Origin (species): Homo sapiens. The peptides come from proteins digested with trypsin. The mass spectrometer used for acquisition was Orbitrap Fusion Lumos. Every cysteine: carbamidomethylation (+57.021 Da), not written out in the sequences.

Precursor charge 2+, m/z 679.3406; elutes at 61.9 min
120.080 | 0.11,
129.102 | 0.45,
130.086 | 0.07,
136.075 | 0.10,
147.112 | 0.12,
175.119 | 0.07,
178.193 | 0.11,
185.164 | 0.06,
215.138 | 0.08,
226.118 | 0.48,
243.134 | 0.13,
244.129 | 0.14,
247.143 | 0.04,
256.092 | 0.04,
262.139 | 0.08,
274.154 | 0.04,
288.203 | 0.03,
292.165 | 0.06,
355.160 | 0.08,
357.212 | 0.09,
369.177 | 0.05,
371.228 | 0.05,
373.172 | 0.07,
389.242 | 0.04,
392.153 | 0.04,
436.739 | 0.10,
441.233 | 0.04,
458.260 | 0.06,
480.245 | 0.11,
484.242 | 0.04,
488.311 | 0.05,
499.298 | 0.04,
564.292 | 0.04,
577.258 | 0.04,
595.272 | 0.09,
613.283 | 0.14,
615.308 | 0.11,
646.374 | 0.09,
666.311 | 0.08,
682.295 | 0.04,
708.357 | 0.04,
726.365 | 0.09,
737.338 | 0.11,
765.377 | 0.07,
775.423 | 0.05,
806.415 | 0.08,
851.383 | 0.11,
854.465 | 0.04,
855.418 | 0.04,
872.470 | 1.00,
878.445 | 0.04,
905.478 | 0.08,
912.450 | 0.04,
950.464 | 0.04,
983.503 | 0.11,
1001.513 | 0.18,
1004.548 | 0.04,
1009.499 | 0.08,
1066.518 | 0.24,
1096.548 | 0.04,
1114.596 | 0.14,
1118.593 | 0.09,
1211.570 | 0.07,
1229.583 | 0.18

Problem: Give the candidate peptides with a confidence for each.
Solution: KYGPFVADFADK
Estimated confidence: 0.99

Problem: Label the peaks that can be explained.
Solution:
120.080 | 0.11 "imm F",
129.102 | 0.45 "y1-H2O",
130.086 | 0.07 "y1-NH3",
136.075 | 0.10 "imm Y",
147.112 | 0.12 "y1",
175.119 | 0.07 "?",
178.193 | 0.11 "?",
185.164 | 0.06 "?",
215.138 | 0.08 "?",
226.118 | 0.48 "?",
243.134 | 0.13 "?",
244.129 | 0.14 "y2-H2O",
247.143 | 0.04 "?",
256.092 | 0.04 "?",
262.139 | 0.08 "y2",
274.154 | 0.04 "b2-H2O",
288.203 | 0.03 "?",
292.165 | 0.06 "b2",
355.160 | 0.08 "?",
357.212 | 0.09 "?",
369.177 | 0.05 "?",
371.228 | 0.05 "?",
373.172 | 0.07 "?",
389.242 | 0.04 "?",
392.153 | 0.04 "?",
436.739 | 0.10 "?",
441.233 | 0.04 "?",
458.260 | 0.06 "?",
480.245 | 0.11 "y4",
484.242 | 0.04 "?",
488.311 | 0.05 "?",
499.298 | 0.04 "?",
564.292 | 0.04 "?",
577.258 | 0.04 "y5-H2O",
595.272 | 0.09 "y5",
613.283 | 0.14 "?",
615.308 | 0.11 "?",
646.374 | 0.09 "?",
666.311 | 0.08 "y6",
682.295 | 0.04 "?",
708.357 | 0.04 "?",
726.365 | 0.09 "?",
737.338 | 0.11 "?",
765.377 | 0.07 "y7",
775.423 | 0.05 "?",
806.415 | 0.08 "?",
851.383 | 0.11 "?",
854.465 | 0.04 "?",
855.418 | 0.04 "?",
872.470 | 1.00 "?",
878.445 | 0.04 "b8",
905.478 | 0.08 "?",
912.450 | 0.04 "y8",
950.464 | 0.04 "?",
983.503 | 0.11 "?",
1001.513 | 0.18 "?",
1004.548 | 0.04 "?",
1009.499 | 0.08 "y9",
1066.518 | 0.24 "y10",
1096.548 | 0.04 "b10",
1114.596 | 0.14 "?",
1118.593 | 0.09 "?",
1211.570 | 0.07 "b11",
1229.583 | 0.18 "y11"
Likely co-fragmented peptide: GSVLEPEGTVEIK/2 at m/z 679.36, with b4 357.212, y3 389.242, y4 488.311, y6 646.374, y7 775.423, y8 872.470, y9 1001.513, y10 1114.596